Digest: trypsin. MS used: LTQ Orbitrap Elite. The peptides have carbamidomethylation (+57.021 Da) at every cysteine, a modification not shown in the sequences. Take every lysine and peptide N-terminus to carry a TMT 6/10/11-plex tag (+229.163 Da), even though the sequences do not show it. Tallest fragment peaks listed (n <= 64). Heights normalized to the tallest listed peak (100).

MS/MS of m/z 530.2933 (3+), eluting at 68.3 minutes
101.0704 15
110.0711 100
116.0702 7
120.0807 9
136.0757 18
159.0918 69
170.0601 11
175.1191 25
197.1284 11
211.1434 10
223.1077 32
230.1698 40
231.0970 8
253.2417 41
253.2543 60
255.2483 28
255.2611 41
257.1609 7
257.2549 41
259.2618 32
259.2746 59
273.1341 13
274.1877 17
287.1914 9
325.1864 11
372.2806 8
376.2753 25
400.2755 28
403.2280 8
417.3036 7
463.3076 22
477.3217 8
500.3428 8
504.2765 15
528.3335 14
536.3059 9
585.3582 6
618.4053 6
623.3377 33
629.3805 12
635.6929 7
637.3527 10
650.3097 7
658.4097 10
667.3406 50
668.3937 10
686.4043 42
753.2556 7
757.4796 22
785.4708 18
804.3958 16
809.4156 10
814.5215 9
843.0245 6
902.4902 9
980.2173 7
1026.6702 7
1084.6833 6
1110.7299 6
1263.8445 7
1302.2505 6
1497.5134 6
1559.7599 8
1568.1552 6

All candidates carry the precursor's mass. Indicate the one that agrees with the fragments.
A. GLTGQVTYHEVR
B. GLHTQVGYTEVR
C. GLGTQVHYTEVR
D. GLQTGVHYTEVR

Best fit: D
The matched b and y ions number 8 for A, 7 for B, 10 for C and 12 for D.

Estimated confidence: 99%
Peak assignments: {"imm(H)": 110.0711, "y5": 667.3406, "b5": 686.4043, "whole tag": 230.1698, "b2": 400.2755, "y1": 175.1191, "a6": 757.4796, "imm(Y)": 136.0757, "b6": 785.4708, "y2": 274.1877, "y6": 804.3958, "y4": 504.2765, "imm(Q)": 101.0704, "b3": 528.3335, "b4": 629.3805, "a5": 658.4097, "b5-H2O": 668.3937, "b1": 287.1914, "a2": 372.2806, "y3": 403.2280, "a3": 500.3428, "y5-NH3": 650.3097, "y2-NH3": 257.1609}